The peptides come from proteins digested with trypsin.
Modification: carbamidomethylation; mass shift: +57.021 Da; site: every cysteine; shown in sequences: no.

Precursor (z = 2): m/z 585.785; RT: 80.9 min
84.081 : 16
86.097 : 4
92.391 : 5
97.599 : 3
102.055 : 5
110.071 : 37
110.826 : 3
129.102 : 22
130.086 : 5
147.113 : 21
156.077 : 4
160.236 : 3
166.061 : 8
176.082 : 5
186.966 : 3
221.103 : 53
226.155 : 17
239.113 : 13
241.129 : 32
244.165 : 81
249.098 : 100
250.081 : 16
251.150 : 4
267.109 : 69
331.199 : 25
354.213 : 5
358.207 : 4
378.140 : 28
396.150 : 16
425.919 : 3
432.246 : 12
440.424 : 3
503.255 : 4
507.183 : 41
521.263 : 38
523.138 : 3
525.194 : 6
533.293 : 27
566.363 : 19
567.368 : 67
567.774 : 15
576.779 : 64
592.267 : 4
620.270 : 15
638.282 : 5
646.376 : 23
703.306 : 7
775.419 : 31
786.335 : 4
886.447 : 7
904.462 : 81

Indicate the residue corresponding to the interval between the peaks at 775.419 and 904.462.
The separation is 129.043, consistent with glutamate (E) at residue mass 129.043.

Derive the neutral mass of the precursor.
In daltons, 1169.555, from (m/z − 1.00728) × 2.

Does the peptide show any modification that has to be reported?
Modifications to report: none.

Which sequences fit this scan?
EHEEITTSPK
Confidence: 0.99

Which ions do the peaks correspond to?
84.081 is imm. K-NH3; 86.097 is imm. L/I; 102.055 is a(1); 110.071 is imm. H; 129.102 is y(1)-H2O; 130.086 is y(1)-NH3; 147.113 is y(1); 226.155 is y(2)-H2O; 239.113 is a(2); 244.165 is y(2); 249.098 is b(2)-H2O; 267.109 is b(2); 331.199 is y(3); 378.140 is b(3)-H2O; 396.150 is b(3); 432.246 is y(4); 507.183 is b(4)-H2O; 521.263 is y(9) 2+; 525.194 is b(4); 533.293 is y(5); 576.779 is p-H2O 2+; 620.270 is b(5)-H2O; 638.282 is b(5); 646.376 is y(6); 775.419 is y(7); 886.447 is y(8)-H2O; 904.462 is y(8)

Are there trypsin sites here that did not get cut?
Zero missed sites.

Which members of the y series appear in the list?
y1, y2, y3, y4, y5, y6, y7, y8 and y9.